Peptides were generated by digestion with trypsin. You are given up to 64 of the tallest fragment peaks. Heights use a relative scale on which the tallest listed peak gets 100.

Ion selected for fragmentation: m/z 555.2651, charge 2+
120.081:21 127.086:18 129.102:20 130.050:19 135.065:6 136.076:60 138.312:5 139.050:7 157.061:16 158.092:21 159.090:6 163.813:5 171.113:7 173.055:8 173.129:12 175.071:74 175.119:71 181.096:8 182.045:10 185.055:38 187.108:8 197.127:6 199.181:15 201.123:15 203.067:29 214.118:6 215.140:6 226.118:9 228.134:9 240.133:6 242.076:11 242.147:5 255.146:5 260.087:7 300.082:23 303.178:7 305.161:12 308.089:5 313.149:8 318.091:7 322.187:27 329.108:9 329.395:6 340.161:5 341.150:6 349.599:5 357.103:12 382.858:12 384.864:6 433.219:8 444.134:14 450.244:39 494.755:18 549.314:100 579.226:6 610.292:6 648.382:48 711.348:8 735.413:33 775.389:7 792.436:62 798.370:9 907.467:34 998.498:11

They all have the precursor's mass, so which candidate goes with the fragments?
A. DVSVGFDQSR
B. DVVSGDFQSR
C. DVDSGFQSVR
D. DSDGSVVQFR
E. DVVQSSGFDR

Answer: D
The b and y ion matches total 1 for A, 1 for B, 1 for C, 10 for D and 1 for E.

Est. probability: 99%
What each peak is: 120.08 is immonium F | 158.09 is y1-NH3 | 173.06 is internal DG | 175.07 is a2 | 175.12 is y1 | 185.06 is b2-H2O | 187.11 is internal SV | 203.07 is b2 | 228.13 is internal VQ | 242.08 is internal SDG-H2O | 260.09 is internal SDG | 300.08 is b3-H2O | 305.16 is y2-NH3 | 318.09 is b3 | 322.19 is y2 | 357.10 is b4-H2O | 433.22 is y3-NH3 | 444.13 is b5-H2O | 450.24 is y3 | 549.31 is y4 | 648.38 is y5 | 735.41 is y6 | 792.44 is y7 | 907.47 is y8